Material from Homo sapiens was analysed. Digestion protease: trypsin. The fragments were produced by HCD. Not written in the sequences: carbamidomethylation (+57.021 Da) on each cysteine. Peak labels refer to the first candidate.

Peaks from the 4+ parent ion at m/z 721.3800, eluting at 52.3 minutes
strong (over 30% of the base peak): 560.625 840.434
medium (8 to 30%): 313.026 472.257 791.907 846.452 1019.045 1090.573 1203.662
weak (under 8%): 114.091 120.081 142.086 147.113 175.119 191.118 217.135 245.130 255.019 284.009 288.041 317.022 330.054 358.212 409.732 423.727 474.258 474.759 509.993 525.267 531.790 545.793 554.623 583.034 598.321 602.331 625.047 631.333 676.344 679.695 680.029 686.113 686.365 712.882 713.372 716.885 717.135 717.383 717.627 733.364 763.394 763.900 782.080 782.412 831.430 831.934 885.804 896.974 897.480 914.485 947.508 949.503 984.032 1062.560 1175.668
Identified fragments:
114.091 → a(1)
120.081 → imm(F)
142.086 → b(1)
175.119 → y(1)
217.135 → PF-CO internal
245.130 → PF internal
358.212 → LPF internal
423.727 → b(8)++
472.257 → b(9)++
474.258 → y(8)++
474.759 → y(8)++ iso1
545.793 → b(10)++
560.625 → y(15)+++
598.321 → y(16)+++
602.331 → b(11)++
631.333 → y(5)
676.344 → b(6)
679.695 → y(18)+++
680.029 → y(18)+++ iso1
686.113 → y(25)++++
686.365 → y(25)++++ iso1
716.885 → prec-H2O++++
717.135 → prec-NH3++++
717.383 → y(19)+++
733.364 → b(7)
763.394 → y(13)++
782.080 → y(21)+++
782.412 → y(21)+++ iso1
791.907 → y(14)++
831.430 → y(15)-H2O++
831.934 → y(15)-H2O++ iso1
840.434 → y(15)++
846.452 → b(8)
896.974 → y(16)++
897.480 → y(16)++ iso1
914.485 → y(25)+++
947.508 → y(8)
1019.045 → y(18)++
1062.560 → b(20)++
1090.573 → b(10)
1175.668 → a(11)
1203.662 → b(11)
Ranked matches: {"[+42.0106]-VSNPVHGLPFLPGTSFKDSTKTAFHR": "strong, 90%"}
Elemental formula: C132H200N36O37
Monoisotopic mass: 2881.4875 Da
Precursor mass error: +1.2 ppm
Protein: EF-hand domain-containing protein 1 (EFHC1, Q5JVL4)
Protein positions: 2-27
Protein's organism: Homo sapiens
Precursor neutral mass: 2881.491 Da